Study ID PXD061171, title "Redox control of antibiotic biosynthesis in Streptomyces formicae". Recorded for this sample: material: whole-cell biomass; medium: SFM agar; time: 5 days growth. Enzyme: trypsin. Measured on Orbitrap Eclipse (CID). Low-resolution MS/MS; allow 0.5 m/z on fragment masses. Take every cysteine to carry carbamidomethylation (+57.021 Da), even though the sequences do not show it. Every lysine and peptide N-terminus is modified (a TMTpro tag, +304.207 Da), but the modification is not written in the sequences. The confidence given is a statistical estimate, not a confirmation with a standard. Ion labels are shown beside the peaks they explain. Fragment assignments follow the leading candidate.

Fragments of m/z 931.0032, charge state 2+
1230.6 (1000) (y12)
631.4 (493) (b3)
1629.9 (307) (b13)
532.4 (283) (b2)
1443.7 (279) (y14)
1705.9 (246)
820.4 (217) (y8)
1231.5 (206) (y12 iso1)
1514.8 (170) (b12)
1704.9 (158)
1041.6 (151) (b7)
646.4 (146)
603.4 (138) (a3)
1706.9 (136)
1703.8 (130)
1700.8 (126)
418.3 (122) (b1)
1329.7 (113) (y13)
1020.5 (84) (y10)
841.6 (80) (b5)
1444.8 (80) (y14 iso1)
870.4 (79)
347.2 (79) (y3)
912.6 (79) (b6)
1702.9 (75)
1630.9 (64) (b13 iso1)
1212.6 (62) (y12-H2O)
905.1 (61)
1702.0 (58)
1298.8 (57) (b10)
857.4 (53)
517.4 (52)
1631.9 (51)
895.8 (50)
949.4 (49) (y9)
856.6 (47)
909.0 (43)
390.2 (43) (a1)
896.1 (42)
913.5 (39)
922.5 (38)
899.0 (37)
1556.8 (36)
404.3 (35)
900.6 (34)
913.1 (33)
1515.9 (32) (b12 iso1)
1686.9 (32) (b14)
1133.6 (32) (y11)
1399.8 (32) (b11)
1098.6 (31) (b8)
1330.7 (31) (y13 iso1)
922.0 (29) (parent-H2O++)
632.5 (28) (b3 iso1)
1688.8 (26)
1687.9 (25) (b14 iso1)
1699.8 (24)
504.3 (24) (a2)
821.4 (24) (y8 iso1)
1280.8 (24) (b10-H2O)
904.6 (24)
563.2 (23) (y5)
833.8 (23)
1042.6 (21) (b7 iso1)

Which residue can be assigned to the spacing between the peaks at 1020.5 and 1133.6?
Spacing 113.1 -> leucine or isoleucine (L/I), residue mass 113.1.

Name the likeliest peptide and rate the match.
LNVPLAEGSITDDGR (99%)

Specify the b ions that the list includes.
b1, b2, b3, b5, b6, b7, b8, b10, b11, b12, b13 and b14.

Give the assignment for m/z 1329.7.
m/z 1329.7 is assigned as y13, that is, the last 13 residues (VPLAEGSITDDGR), charge 1+.

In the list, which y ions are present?
y3, y5, y8, y9, y10, y11, y12, y13 and y14.

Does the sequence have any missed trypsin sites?
None present.